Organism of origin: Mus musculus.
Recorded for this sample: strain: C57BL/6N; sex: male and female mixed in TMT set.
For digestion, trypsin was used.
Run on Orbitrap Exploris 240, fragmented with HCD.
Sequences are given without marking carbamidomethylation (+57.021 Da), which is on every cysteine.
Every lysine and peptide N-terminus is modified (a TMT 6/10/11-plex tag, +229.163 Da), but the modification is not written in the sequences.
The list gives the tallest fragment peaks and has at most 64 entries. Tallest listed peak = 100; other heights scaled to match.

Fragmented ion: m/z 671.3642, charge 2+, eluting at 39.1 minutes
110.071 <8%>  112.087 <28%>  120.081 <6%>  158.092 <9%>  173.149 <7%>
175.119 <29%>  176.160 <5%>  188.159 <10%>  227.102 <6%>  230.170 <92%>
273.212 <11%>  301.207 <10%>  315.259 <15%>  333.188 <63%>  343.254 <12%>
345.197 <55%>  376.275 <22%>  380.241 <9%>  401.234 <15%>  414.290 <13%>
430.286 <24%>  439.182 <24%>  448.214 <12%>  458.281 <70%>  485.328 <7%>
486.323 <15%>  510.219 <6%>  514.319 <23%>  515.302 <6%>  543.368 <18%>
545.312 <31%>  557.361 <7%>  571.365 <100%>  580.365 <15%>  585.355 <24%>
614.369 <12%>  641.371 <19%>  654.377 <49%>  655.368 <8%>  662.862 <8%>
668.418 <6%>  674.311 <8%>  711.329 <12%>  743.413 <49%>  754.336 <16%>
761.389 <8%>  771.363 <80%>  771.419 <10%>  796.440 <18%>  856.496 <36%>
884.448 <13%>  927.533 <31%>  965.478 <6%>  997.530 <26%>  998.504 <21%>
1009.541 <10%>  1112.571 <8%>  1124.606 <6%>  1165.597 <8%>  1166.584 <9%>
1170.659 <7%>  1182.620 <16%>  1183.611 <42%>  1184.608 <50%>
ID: DLLPPEDASR [99%]
Mods: only the fixed ones
Precursor error: -0.0 ppm
Backbone bonds with an ion: 7 of 9
From protein: Dihydropyrimidinase (Dpys, Q9EQF5)
Protein's organism: Mus musculus
Precursor neutral mass: 1340.714 Da
Order taken from the database: P5-E6, A8-S9
Annotation: 175.119 = y(1); 333.188 = y(3); 448.214 = y(4); 674.311 = y(6); 771.363 = y(7); 884.448 = y(8); 997.530 = y(9); 345.197 = b(1); 458.281 = b(2); 571.365 = b(3); 668.418 = b(4); 1009.541 = b(7); 158.092 = y(1)-NH3; 754.336 = y(7)-NH3; 430.286 = a(2); 543.368 = a(3); 439.182 = int. PPED; 510.219 = int. PPEDA; 112.087 = immonium R-NH3; 230.170 = cleaved tag